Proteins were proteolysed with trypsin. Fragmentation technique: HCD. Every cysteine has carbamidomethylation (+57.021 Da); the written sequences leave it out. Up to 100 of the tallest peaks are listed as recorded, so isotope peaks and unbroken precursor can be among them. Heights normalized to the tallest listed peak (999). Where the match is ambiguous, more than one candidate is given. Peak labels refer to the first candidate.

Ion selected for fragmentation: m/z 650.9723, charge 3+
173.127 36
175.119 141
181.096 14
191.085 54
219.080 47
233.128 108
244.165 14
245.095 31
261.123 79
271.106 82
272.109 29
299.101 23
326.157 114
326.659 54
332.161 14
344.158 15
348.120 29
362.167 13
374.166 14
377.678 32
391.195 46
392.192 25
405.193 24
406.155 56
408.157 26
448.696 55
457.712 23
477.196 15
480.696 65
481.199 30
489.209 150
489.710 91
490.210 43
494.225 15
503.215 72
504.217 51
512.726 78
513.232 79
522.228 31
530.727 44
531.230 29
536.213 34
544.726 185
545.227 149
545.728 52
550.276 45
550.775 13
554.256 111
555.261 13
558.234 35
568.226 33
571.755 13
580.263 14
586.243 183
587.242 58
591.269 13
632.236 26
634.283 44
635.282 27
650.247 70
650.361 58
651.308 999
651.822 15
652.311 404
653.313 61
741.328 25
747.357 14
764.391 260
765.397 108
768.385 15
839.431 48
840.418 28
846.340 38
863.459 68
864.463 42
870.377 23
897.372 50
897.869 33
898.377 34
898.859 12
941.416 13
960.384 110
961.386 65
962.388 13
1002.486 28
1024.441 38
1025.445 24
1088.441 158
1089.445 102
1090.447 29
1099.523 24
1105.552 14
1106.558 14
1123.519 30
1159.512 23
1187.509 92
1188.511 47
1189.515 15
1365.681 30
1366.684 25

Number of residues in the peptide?
Peptide length = 16 residues.

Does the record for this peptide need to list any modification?
Yes. Mods: oxidation on M1.

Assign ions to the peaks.
y6 at 764.391; b9^2+ at 544.726; b9 at 1088.441; b9^2+ M+1 at 545.227; y1 at 175.119; y5^2+ at 326.157; y4 at 554.256; b8 at 960.384; internal PY-CO at 233.128; y6 M+1 at 765.397; b9 M+1 at 1089.445; b10 at 1187.509; internal PY at 261.123; y7 at 863.459; b8^2+ at 480.696; b8 M+1 at 961.386; a2 at 191.085; y5^2+ M+1 at 326.659; b9^2+ M+2 at 545.728; b10 M+1 at 1188.511; b2 at 219.080; y3 at 391.195; y5-NH3 at 634.283; y7 M+1 at 864.463; b9-CH4SO at 1024.441; b7 at 846.340; b9-NH3^2+ at 536.213; b5-CH4SO at 522.228; b10-CH4SO at 1123.519; b8^2+ M+1 at 481.199; y11 at 1365.681; b9 M+2 at 1090.447; b3 at 348.120; y5-NH3 M+1 at 635.282; y11 M+1 at 1366.684; b9-CH4SO M+1 at 1025.445; a10 at 1159.512; b10 M+2 at 1189.515; internal PYTD at 477.196; internal PYT-H2O at 344.158; y3-NH3 at 374.166; y9 M+1 at 1106.558; y9 at 1105.552; y6-NH3 at 747.357; b8 M+2 at 962.388; y4 M+1 at 555.261; internal PYT at 362.167

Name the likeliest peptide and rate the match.
M[Oxidation]AETHPYNQVIPYTDR
Conf.: 0.99

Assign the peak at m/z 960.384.
The ion b8 accounts for m/z 960.384: the first 8 residues (MAETHPYN), charge 1+.